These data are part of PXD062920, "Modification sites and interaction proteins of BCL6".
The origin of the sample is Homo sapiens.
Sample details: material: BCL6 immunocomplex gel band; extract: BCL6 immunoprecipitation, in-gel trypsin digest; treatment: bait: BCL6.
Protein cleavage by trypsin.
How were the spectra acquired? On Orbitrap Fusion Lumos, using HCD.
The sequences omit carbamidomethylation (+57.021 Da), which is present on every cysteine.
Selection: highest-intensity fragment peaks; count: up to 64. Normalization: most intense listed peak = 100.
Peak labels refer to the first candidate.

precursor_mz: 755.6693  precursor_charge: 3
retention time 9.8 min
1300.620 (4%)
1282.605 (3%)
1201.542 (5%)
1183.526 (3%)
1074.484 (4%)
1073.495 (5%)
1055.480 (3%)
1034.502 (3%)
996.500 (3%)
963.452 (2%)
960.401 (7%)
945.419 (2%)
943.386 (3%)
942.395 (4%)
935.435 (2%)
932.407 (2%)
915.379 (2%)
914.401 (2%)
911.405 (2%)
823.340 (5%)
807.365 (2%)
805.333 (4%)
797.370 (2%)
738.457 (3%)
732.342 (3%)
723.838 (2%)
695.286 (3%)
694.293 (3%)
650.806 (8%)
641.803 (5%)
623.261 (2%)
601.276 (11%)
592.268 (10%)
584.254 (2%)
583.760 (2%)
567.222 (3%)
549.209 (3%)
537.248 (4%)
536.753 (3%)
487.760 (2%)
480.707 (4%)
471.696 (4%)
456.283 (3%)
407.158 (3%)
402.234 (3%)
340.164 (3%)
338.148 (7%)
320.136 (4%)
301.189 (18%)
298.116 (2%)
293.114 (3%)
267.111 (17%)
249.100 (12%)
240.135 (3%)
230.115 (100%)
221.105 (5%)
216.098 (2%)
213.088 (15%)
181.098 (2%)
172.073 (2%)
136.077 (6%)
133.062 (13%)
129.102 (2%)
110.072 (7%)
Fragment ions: 133.062 (y1), 230.115 (y2), 267.111 (b2), 338.148 (b3), 567.222 (b5), 695.286 (b6), 823.340 (b7), 960.401 (b8), 480.707 (b8²⁺), 1073.495 (b9), 537.248 (b9²⁺), 1201.542 (b10), 601.276 (b10²⁺), 1300.620 (b11), 650.806 (b11²⁺), 732.342 (b12²⁺), 213.088 (y2-NH3), 340.164 (y3-H2O), 249.100 (b2-H2O), 320.136 (b3-H2O), 549.209 (b5-H2O), 805.333 (b7-H2O), 942.395 (b8-H2O), 943.386 (b8-NH3), 471.696 (b8-H2O²⁺), 1055.480 (b9-H2O), 1183.526 (b10-H2O), 592.268 (b10-H2O²⁺), 1282.605 (b11-H2O), 641.803 (b11-H2O²⁺), 723.838 (b12-NH3²⁺), 945.419 (b17-H2O²⁺), 932.407 (a8), 172.073 (internal NG), 216.098 (internal SQ), 293.114 (internal YE), 407.158 (internal YEN), 110.072 (imm(H)), 136.077 (imm(Y))
Call: EHANDQQHIQVYENGGSQPN (prob. 99%)
Mods: none
Elemental formula: C93H137N31O36
Explained intensity: 79%
Cleavages seen: 12 of 19
Source protein: Testis-expressed protein 10 (TEX10, Q9NXF1)
Taxon: Homo sapiens
Measured neutral mass: 2263.986 Da
Specificity: one end was not made by the enzyme
Order not fixed by the main ion series: E1-H2, N4-D5, E13-Q18